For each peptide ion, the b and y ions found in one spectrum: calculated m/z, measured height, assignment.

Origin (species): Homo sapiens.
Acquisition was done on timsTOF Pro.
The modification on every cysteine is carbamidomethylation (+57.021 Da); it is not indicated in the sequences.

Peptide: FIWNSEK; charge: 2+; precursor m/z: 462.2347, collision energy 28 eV
261.160/0.08 <b2>;
276.155/0.07 <y2>;
363.187/0.19 <y3>;
447.239/0.07 <b3>;
477.230/0.15 <y4>;
663.310/1.00 <y5>;
776.394/0.29 <y6>;
777.357/0.02 <b6>

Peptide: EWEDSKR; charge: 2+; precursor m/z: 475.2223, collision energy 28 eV
303.214/0.14 <y2>;
390.246/0.19 <y3>;
505.273/0.23 <y4>;
634.315/1.00 <y5>;
820.395/0.13 <y6>

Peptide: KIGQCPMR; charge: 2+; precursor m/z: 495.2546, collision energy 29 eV
403.212/0.75 <y3>;
563.243/0.81 <y4>;
587.297/1.00 <b5>;
691.301/0.64 <y5>;
748.323/0.65 <y6>;
861.407/0.65 <y7>

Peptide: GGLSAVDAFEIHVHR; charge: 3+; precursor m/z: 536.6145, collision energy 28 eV
312.178/0.18 <y2>;
315.166/0.22 <b4>;
331.198/0.18 <y5 2+>;
386.203/0.18 <b5>;
395.720/0.29 <y6 2+>;
411.246/0.28 <y3>;
469.254/0.21 <y7 2+>;
485.272/0.18 <b6>;
504.772/0.20 <y8 2+>;
548.305/0.40 <y4>;
562.286/0.56 <y9 2+>;
611.820/0.51 <y10 2+>;
647.339/1.00 <y11 2+>;
648.833/0.30 <b13 2+>;
661.389/0.68 <y5>;
690.855/0.21 <y12 2+>;
717.362/0.11 <b14 2+>;
747.397/0.09 <y13 2+>;
790.432/0.27 <y6>;
937.500/0.42 <y7>;
1008.537/0.22 <y8>;
1123.564/0.55 <y9>;
1222.633/0.28 <y10>

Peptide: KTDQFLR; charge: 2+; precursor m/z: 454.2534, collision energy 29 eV
288.203/0.31 <y2>;
435.271/0.34 <y3>;
563.330/0.41 <y4>;
678.357/0.56 <y5>;
733.388/0.20 <b6>;
779.405/1.00 <y6>

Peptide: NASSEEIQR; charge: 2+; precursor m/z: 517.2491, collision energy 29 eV
303.178/0.66 <y2>;
416.262/0.72 <y3>;
545.304/0.50 <y4>;
674.347/0.51 <y5>;
761.379/0.47 <y6>;
848.411/1.00 <y7>;
859.379/0.57 <b8>;
919.448/0.32 <y8>

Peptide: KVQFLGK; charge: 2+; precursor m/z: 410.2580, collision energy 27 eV
317.218/0.44 <y3>;
464.287/0.63 <y4>;
503.298/1.00 <b4>;
592.345/0.68 <y5>;
616.382/0.38 <b5>;
673.403/0.54 <b6>;
691.414/0.30 <y6>